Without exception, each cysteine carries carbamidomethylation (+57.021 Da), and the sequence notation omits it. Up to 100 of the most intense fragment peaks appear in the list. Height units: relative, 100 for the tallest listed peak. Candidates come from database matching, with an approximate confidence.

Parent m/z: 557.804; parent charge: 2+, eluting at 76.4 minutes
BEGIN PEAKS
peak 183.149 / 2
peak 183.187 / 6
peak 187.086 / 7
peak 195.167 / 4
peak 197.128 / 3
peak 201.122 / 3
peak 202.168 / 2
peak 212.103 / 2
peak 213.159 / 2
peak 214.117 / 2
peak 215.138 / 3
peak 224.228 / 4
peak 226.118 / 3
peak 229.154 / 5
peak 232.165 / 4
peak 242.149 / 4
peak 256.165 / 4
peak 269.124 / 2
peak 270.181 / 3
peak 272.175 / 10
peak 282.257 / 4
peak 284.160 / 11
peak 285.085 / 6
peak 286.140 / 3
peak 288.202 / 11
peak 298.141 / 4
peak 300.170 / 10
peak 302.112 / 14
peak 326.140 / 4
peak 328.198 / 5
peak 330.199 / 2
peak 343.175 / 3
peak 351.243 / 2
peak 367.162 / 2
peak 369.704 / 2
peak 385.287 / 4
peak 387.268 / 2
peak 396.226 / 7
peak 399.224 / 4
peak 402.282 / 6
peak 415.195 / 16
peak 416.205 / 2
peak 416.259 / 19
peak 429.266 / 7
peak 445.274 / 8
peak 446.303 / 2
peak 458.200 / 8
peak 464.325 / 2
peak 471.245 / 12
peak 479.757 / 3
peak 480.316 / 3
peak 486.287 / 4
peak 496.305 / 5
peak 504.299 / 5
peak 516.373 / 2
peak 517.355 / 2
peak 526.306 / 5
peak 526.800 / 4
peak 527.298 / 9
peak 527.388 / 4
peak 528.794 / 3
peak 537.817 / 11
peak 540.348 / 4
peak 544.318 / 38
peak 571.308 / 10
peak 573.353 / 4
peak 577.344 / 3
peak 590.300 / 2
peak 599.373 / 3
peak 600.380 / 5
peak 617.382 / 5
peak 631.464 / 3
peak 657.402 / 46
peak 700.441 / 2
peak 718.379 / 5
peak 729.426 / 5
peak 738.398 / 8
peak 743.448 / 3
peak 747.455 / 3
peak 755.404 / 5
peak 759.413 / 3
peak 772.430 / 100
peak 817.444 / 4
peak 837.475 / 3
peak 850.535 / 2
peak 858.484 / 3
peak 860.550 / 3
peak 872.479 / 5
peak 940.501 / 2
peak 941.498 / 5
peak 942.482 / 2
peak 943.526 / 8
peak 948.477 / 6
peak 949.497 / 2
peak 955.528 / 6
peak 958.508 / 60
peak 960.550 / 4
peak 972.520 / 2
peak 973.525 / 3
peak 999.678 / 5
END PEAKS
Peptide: (carb)-LWDLQQLR
Chance of being right: 99%
Bond coverage: 6 of 7 | Organism: Homo sapiens | Measured neutral mass: 1113.593 Da
Fragment assignments: 242.149 is internal-LQ; 288.202 is y2; 302.112 is internal-WD; 343.175 is b2; 415.195 is internal-WDL; 416.259 is y3; 458.200 is b3; 471.245 is y7-17^2; 479.757 is y7^2; 526.306 is y4-18; 544.318 is y4; 657.402 is y5; 755.404 is y6-17; 772.430 is y6; 958.508 is y7

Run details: Organism of origin: Homo sapiens. Experimental condition: strain: BT-474; material: cultured breast cancer cells; extract: full proteome, hydrophilic strong anion exchange fractionation; fraction: 11. Protease: trypsin. Fragment ions were generated by HCD.